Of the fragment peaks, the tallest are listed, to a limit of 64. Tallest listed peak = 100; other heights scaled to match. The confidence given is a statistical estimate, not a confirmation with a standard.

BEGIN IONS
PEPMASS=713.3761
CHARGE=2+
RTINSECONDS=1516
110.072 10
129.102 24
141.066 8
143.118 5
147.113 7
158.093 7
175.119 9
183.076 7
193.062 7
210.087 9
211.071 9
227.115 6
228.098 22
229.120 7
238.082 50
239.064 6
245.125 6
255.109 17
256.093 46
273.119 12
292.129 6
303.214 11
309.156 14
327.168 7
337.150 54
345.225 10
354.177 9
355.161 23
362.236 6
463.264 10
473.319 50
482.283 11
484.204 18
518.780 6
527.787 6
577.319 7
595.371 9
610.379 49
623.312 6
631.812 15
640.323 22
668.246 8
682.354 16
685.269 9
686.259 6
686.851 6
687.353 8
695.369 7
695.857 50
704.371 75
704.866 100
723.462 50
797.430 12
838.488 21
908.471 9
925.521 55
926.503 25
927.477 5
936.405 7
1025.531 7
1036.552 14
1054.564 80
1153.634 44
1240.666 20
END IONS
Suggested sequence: [Carbamidomethyl]-QSVESDIHGLRK
Match confidence: tentative, 40%
Close rivals: something else, tentative, 60%
Neutral mass: 1424.738 Da
Annotated peaks:
y1 +K: 147.113
y2 +R: 303.214
y4 +GL: 473.319
y5 +H: 610.379
y6 +I: 723.462
y6^2+: 362.236
y7 +D: 838.488
y8 +S: 925.521
y8^2+: 463.264
y9 +E: 1054.564
y9^2+: 527.787
y10 +V: 1153.634
y10^2+: 577.319
y11 +S: 1240.666
b2 +[Carbamidomethyl]-QS: 273.119
b11^2+: 640.323
y1-18: 129.102
y9-18: 1036.552
y9-18^2+: 518.780
b2-18: 255.109
b2-17: 256.093
b3-18: 354.177
b3-17: 355.161
b4-17: 484.204
b6-17: 686.259
b8-17: 936.405
b11-17^2+: 631.812
a1: 158.093
a2: 245.125
parent-18^2+: 704.371
parent-17^2+: 704.866
internal-VE: 229.120
Imm-H: 110.072

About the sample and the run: In terms of species, the sample is from Equus caballus. The study examines how the proteome and transcriptome of the equine embryo change during maternal recognition of pregnancy. Embryos were collected by uterine flushing from mares on days 10 to 13 after ovulation, and proteins were compared mainly between small (≤5 mm) and large (≥7 mm) embryos. Embryo samples concentrated on 10K Amicon filters, short SDS-PAGE, in-gel reduction, alkylation, LysC and trypsin digestion; nano-LC on a 50 cm C18 EasySpray column coupled to a Q Exactive HF-X, data-dependent acquisition, MaxQuant analysis. The sample: material: embryo (conceptus). Protease: trypsin. Precursor fragmentation: HCD.